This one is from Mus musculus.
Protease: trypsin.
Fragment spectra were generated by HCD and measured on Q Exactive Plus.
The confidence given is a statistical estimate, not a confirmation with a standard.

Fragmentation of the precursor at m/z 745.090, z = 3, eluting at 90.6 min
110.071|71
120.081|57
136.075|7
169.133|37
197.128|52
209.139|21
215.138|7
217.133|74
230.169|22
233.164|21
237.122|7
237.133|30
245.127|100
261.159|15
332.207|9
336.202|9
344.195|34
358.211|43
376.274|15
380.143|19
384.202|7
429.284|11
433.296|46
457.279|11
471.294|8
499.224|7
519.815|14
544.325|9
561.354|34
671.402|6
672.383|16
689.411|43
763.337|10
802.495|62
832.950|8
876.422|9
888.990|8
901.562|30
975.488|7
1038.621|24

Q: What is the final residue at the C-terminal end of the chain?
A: K, lysine.

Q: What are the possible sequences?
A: VPFILTYDFVHVIQQGK[TMT6plex] - near certain

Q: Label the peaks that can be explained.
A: 245.127 -> int PF; 217.133 -> int PF-28; 110.071 -> imm H; 802.495 -> y5; 120.081 -> imm F; 197.128 -> b2; 433.296 -> y2; 358.211 -> int PFI; 689.411 -> y4; 169.133 -> a2; 561.354 -> y3; 344.195 -> b3; 901.562 -> y6; 237.133 -> int VH; 1038.621 -> y7; 230.169 -> cleaved tag; 209.139 -> int VH-28; 233.164 -> int FI-28; 380.143 -> int TYD; 672.383 -> y4-17; 261.159 -> int FI; 376.274 -> y1; 519.815 -> y7^2; 457.279 -> b4; 429.284 -> a4; 544.325 -> y3-17; 336.202 -> int VHV; 888.990 -> y13^2; 471.294 -> int PFIL; 384.202 -> int FVH; 136.075 -> imm Y; 499.224 -> int DFVH; 215.138 -> int LT; 671.402 -> y4-18